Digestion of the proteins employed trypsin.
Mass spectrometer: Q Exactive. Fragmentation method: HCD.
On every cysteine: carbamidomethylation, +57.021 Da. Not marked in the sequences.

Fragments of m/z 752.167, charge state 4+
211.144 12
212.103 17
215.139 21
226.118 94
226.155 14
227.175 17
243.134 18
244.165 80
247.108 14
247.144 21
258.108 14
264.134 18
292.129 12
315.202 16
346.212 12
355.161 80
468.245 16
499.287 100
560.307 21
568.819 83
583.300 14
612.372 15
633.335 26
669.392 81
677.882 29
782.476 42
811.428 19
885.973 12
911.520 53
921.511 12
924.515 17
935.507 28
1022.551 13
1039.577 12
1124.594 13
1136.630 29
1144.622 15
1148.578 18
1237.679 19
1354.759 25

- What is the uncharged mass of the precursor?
  Neutral mass = 4 × (m/z − 1.00728) = 3004.639 Da.

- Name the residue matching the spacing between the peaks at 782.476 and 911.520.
  The gap comes to 129.044. The residue that fits is glutamate (E), residue mass 129.043.

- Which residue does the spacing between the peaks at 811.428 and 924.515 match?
  The spacing comes out at 113.087. That corresponds to leucine or isoleucine (L/I), residue mass 113.084.

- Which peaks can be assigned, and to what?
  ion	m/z
y2	244.165
y3	315.202
y5	499.287
y6	612.372
y7	669.392
y8	782.476
y9	911.520
y10	1039.577
y11	1136.630
y11^2+	568.819
b2	212.103
b7	811.428
b8	924.515
b10	1124.594
b11	1237.679
b16^2+	885.973
b17^2+	935.507
y2-H2O	226.155
y10-NH3	1022.551
y11-NH3^2+	560.307
int LP	211.144
int IE-CO	215.139
int PQ	226.118
int LI	227.175
int IE	243.134
int EQ	258.108
int FSG	292.129
int PQE	355.161
int PQEL	468.245

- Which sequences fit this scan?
  NPTKEQLIEALKNFSGVPQELGLPSAPK, 99%

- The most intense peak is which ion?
  Ion y5 is the peak at m/z 499.287: the last 5 residues (PSAPK), charge 1+.